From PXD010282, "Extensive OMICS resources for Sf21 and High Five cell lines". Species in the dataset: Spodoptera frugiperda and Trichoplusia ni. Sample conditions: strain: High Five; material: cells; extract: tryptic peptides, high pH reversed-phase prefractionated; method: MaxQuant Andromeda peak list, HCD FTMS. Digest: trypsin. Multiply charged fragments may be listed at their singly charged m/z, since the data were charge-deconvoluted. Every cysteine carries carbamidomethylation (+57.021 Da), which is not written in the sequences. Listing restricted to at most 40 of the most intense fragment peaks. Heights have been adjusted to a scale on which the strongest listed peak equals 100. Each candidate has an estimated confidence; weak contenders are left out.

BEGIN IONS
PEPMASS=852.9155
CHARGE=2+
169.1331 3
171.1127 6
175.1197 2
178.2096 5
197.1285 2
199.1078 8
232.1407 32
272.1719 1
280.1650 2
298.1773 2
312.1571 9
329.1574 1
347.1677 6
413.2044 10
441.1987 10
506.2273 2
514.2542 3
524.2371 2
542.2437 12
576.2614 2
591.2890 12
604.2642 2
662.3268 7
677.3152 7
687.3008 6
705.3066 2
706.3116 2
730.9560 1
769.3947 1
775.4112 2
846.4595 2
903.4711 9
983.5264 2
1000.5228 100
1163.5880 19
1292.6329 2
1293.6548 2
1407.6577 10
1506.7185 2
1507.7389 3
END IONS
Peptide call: TPVDEYPGALAPFN(+0.98)GR
ID confidence: secure, 99%
Molecular formula: C77H113N19O25
Precursor mass error: +0.6 ppm
Observed mass: 1703.816 Da
What each peak is: {"int. PV-28": 169.13, "a2": 171.11, "y1": 175.12, "int. PV": 197.13, "b2": 199.11, "y2": 232.14, "b3-18": 280.17, "b3": 298.18, "int. PVD": 312.16, "y3-18": 329.16, "y3": 347.17, "b4": 413.20, "int. PVDE": 441.20, "a5": 514.25, "b5-18": 524.24, "b5": 542.24, "y5": 591.29, "int. PVDEY": 604.26, "y6": 662.33, "a6": 677.32, "b6-18": 687.30, "b6": 705.31, "y7": 775.41, "y9": 903.47, "y10": 1000.52, "y11": 1163.59, "y12": 1292.63, "y13": 1407.66, "y14": 1506.72}